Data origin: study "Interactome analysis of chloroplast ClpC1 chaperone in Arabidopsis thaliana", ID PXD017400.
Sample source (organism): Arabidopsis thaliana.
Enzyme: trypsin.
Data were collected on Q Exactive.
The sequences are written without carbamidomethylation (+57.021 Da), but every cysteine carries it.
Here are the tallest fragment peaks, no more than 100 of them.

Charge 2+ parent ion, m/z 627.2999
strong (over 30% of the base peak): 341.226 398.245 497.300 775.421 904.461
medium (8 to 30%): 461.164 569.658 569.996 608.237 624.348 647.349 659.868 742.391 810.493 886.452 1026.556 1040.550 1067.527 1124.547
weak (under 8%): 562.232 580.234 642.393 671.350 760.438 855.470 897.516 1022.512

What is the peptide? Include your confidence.
1) EGYEFMVGPPK - high, 99%

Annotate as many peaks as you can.
* 398.245 = y4+
* 775.421 = y7+
* 904.461 = y8+
* 1067.527 = y9+
* 1124.547 = y10+
* 886.452 = y8-H2O+
* 461.164 = b4-H2O+
* 608.237 = b5-H2O+

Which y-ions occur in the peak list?
y4, y7, y8, y9 and y10.